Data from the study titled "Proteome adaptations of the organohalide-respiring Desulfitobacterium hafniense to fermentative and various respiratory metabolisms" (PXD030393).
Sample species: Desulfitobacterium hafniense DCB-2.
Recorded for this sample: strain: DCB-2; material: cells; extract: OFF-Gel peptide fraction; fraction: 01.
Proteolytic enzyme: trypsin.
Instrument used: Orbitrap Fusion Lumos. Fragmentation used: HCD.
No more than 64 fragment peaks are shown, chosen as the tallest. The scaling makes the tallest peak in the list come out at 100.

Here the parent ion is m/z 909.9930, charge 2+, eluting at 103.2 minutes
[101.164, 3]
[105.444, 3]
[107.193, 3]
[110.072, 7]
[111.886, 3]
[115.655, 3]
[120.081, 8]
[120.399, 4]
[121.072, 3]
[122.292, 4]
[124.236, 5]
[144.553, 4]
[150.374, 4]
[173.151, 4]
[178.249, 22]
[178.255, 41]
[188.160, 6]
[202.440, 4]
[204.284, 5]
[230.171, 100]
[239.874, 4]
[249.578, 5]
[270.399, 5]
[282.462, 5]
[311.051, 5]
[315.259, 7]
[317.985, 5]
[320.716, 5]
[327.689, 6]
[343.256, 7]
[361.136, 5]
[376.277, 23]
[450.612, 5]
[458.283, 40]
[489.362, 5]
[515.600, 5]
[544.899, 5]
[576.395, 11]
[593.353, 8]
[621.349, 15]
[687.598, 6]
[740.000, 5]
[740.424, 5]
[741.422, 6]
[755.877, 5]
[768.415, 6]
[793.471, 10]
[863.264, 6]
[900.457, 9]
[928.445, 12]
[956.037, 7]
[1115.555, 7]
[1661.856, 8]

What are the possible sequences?
[TMT6plex]-IDYFC[Carbamidomethyl]VSESLK[TMT6plex]
Confidence: 0.99
Next best: none

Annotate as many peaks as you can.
{"376.277": "y1 +K[TMT6plex]", "489.362": "y2 +L", "576.395": "y3 +S", "343.256": "b1 +[TMT6plex]-I", "458.283": "b2 +D", "621.349": "b3 +Y", "768.415": "b4 +F", "928.445": "b5 +C[Carbamidomethyl]", "315.259": "a1", "593.353": "a3", "740.424": "a4", "900.457": "a5", "120.081": "immonium F", "230.171": "cleaved tag"}

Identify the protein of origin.
Exodeoxyribonuclease III Xth (Dhaf_4586, B8FWT9), residues 215 to 225.

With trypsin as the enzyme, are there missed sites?
None present.